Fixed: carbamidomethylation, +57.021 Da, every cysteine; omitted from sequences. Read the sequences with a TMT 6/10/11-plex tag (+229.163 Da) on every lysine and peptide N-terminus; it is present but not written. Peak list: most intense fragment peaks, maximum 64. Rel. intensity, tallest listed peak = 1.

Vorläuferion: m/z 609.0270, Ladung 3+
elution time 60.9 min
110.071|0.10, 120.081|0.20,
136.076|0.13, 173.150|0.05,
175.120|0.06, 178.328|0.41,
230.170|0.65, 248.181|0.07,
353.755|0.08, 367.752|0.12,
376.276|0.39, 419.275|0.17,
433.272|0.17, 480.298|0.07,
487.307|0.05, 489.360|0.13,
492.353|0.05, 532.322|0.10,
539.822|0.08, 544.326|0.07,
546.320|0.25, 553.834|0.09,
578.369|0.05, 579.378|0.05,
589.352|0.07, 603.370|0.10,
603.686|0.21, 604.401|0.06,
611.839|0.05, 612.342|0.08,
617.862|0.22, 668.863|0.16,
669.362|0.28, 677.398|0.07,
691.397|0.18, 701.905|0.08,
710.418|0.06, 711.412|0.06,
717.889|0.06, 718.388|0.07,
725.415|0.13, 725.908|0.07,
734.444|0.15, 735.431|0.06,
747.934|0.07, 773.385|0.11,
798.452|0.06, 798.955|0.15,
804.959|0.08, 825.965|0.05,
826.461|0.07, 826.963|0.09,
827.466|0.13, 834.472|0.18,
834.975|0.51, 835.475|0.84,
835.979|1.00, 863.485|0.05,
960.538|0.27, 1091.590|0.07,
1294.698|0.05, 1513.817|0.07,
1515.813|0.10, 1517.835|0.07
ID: FKMPEMNIK [0.99]
Modifications: only the fixed ones; Formula: C75[13C]12H144N15[15N]3O19S2; Theoretical neutral mass: 1824.0610 Da; Precursor error: -1.0 ppm; From protein: Neuroblast differentiation-associated protein AHNAK (AHNAK, Q09666); Species: Homo sapiens; Precursor neutral mass: 1824.059 Da
Fragment assignments:
120.08,F immonium
230.17,cleaved tag
367.75,b2++
376.28,y1
433.27,b3++
489.36,y2
546.32,b5++
611.84,b6++
668.86,b7++
734.44,y4
863.49,y5
960.54,y6

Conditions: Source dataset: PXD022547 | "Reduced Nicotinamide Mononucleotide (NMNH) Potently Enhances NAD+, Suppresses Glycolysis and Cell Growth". The sample derives from Homo sapiens. Protein digestion was performed with trypsin. MS2 spectra: HCD, acquired on Orbitrap Fusion Lumos.